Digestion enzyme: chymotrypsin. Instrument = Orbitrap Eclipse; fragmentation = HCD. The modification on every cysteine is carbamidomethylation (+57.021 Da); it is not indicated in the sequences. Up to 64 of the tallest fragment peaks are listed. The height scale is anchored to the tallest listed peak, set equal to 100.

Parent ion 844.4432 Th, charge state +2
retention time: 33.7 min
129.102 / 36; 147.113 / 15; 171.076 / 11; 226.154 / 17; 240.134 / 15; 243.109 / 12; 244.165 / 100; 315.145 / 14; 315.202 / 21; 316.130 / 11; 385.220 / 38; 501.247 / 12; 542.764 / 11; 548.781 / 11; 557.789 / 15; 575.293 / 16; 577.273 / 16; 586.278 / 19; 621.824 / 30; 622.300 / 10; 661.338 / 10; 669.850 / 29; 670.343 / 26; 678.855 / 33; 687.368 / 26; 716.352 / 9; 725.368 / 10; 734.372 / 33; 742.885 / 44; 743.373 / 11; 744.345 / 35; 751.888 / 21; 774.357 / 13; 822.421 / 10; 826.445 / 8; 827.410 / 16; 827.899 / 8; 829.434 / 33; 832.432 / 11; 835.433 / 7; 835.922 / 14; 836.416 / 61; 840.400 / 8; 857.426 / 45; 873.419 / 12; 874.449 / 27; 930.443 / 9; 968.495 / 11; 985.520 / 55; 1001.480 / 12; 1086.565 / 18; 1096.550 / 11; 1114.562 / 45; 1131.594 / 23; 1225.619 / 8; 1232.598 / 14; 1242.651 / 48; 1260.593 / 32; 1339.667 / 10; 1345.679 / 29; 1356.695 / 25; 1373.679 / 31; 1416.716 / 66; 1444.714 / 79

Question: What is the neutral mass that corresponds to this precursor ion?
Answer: Subtract 1.00728 from the m/z and multiply the result by 2: 1686.872 Da.

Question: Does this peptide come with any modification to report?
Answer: None.

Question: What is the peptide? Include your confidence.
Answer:
1. LRCTGGEVGATSALAPK (0.99)

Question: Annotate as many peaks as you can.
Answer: y2 = 244.165; b15 = 1444.714; a15 = 1416.716; y1-H2O = 129.102; b13 = 1260.593; b14 = 1373.679; a14 = 1345.679; y3 = 315.202; b12-H2O^2 = 586.278; y2-H2O = 226.154; y1 = 147.113; a13 = 1232.598; prec-NH3^2 = 835.922; b7 = 774.357; b10^2 = 501.247; b8 = 873.419; b10 = 1001.480; b11-H2O^2 = 542.764; b9 = 930.443; prec-H2O^2 = 835.433

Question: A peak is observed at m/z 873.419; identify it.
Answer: Ion: b8. m/z: 873.419. Corresponds to the first 8 residues (LRCTGGEV), charge 1+.

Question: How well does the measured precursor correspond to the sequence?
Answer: Calculated m/z 844.4434 implies an error of -0.3 ppm.